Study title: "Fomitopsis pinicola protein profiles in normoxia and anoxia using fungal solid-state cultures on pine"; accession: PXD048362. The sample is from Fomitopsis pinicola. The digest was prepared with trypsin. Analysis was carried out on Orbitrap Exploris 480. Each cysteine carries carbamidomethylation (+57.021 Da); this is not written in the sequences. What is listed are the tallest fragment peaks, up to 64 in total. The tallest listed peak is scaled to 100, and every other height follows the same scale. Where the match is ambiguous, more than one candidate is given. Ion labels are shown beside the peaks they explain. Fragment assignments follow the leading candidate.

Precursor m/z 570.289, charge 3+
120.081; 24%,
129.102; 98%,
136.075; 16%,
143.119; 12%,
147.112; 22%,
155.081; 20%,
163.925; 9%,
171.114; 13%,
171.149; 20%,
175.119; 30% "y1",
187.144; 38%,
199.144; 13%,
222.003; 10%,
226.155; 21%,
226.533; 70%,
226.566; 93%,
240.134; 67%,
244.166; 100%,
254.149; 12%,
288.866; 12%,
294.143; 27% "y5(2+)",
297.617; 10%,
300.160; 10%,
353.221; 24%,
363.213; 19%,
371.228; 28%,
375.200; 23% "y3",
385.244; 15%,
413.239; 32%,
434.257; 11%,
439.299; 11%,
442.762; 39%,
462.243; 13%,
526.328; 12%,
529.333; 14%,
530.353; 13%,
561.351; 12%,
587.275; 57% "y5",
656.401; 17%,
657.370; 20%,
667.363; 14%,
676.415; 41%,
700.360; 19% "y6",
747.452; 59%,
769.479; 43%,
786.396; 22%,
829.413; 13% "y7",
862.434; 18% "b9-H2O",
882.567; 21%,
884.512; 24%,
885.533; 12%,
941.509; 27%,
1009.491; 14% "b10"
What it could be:
  LHAALESSAELPDEAR: very likely, 90%
Mods: none
Theoretical neutral mass: 1707.8428 Da
Intensity explained: 14%
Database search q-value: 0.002
Protein: Exportin-1/Importin-beta-like domain-containing protein (FOMPIDRAFT_1163505, S8E4K2)
Location: 676-691
Measured neutral mass: 1707.845 Da